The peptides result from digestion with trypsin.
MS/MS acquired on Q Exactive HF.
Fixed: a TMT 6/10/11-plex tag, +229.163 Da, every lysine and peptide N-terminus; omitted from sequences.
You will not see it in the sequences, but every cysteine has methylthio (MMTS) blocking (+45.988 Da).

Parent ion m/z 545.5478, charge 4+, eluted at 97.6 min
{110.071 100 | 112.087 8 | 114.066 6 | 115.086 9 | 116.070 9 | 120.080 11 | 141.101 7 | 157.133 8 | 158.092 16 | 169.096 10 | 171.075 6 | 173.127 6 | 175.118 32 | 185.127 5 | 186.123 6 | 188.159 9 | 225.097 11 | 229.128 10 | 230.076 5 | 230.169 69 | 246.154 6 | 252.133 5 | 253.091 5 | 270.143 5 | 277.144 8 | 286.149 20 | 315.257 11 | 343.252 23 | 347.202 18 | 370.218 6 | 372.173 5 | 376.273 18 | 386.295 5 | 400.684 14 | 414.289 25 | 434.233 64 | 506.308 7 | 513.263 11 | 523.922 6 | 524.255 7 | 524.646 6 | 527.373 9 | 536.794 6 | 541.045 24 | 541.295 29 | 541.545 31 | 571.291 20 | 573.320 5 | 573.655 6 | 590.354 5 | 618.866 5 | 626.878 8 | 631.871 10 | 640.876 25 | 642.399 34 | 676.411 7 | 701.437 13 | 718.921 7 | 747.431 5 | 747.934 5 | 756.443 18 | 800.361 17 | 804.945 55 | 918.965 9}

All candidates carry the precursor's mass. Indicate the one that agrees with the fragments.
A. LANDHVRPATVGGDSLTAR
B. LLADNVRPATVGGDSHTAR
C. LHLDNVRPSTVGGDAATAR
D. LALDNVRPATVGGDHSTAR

D.

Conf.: 99%
Peaks accounted for:
175.12: y1
246.15: y2
347.20: y3
434.23: y4
571.29: y5
286.15: y5^2+
372.17: y7^2+
800.36: y8
400.68: y8^2+
513.26: y15^3+
918.97: y18^2+
343.25: b1
414.29: b2
527.37: b3
642.40: b4
756.44: b5
506.31: b7^2+
590.35: b9^2+
640.88: b10^2+
718.92: b12^2+
747.43: b13^2+
804.95: b14^2+
158.09: y1-NH3
229.13: y2-NH3
277.14: y5-H2O^2+
631.87: b10-H2O^2+
315.26: a1
386.30: a2
541.05: p-H2O^4+
541.30: p-NH3^4+
141.10: internal-PA-CO
157.13: internal-AL-CO
169.10: internal-PA
185.13: internal-AL
225.10: internal-HS
230.08: internal-DN
252.13: internal-PAT-H2O
253.09: internal-DH
270.14: internal-PAT
370.22: internal-NVR
110.07: H immonium
112.09: R-NH3 immonium
230.17: intact tag
541.55: p-NH3^4+ isotope
747.93: b13^2+ isotope